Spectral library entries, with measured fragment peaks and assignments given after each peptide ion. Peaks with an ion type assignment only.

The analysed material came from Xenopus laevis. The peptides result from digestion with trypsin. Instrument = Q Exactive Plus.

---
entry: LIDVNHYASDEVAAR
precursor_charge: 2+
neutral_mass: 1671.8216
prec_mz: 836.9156
mass: [175.118, 199.180, 342.201, 545.302, 559.767, 723.837, 747.365, 818.396, 828.399, 981.470, 1118.523, 1232.566]
h: [20, 18, 49, 18, 21, 20, 15, 100, 25, 78, 22, 64]
ann: ["y1", "a2", "b3", "y5", "y10²⁺", "y13²⁺", "y7", "y8", "p-NH3²⁺", "y9", "y10", "y11"]
Estimated confidence: 0.99

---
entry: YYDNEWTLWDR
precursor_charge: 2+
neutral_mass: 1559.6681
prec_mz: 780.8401
mass: [136.076, 159.092, 175.119, 187.143, 215.139, 290.145, 299.139, 327.133, 476.227, 589.310, 690.357, 876.434, 1005.477, 1119.517, 1234.551]
h: [100, 6, 24, 5, 4, 7, 44, 4, 13, 4, 19, 32, 5, 14, 34]
ann: ["imm. Y", "imm. W", "y1", "internal TL-CO", "internal TL", "y2", "a2", "b2", "y3", "y4", "y5", "y6", "y7", "y8", "y9"]
Estimated confidence: 0.99

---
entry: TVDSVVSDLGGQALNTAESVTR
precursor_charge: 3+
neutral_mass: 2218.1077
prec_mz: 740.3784
mass: [173.128, 175.119, 186.087, 187.107, 201.123, 203.066, 216.098, 228.134, 243.109, 276.166, 284.124, 298.138, 302.134, 314.145, 316.150, 375.233, 385.171, 401.204, 403.181, 427.227, 462.267, 474.256, 484.240, 487.250, 502.250, 583.309, 591.308, 601.319, 662.347, 763.393, 803.371, 860.416, 877.436, 972.512, 990.521, 1043.543, 1044.540, 1061.557, 1189.610, 1229.599, 1246.643, 1285.649, 1286.636, 1303.662]
h: [94, 12, 10, 6, 51, 11, 6, 6, 13, 11, 25, 4, 25, 7, 23, 7, 29, 9, 17, 6, 33, 9, 34, 6, 14, 11, 32, 9, 46, 45, 8, 23, 100, 6, 47, 5, 10, 35, 5, 7, 9, 5, 9, 19]
ann: ["a2", "y1", "internal GQ", "internal SV", "b2", "internal DS", "internal NT", "internal LN", "internal GGQ", "y2", "internal VDS-H2O", "b3-H2O", "internal VDS", "internal GGQA", "b3", "y3", "b4-H2O", "internal VDSV", "b4", "internal QALN", "y4", "a5", "b5-H2O", "y9-NH3²⁺", "b5", "b6-H2O", "y5", "b6", "y6", "y7", "b8", "y8-NH3", "y8", "y9-H2O", "y9", "y10-H2O", "y10-NH3", "y10", "y11", "b13", "y12", "y13-H2O", "y13-NH3", "y13"]
Estimated confidence: 0.99

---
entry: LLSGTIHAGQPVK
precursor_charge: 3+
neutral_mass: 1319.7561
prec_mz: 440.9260
mass: [110.072, 129.102, 130.086, 145.061, 147.112, 199.180, 201.122, 227.174, 228.097, 246.107, 246.180, 343.233, 368.707, 394.181, 504.281, 528.311, 547.799, 599.349, 736.409, 849.485]
h: [28, 26, 19, 5, 38, 100, 6, 14, 7, 21, 5, 34, 30, 16, 6, 12, 37, 31, 34, 4]
ann: ["imm. H", "y1-H2O", "y1-NH3", "internal SG", "y1", "a2", "internal LS", "b2", "internal SGT-H2O", "internal SGT", "y2", "y3", "y7²⁺", "internal HAGQ", "y10²⁺", "y5", "y11²⁺", "y6", "y7", "y8"]
Estimated confidence: 0.99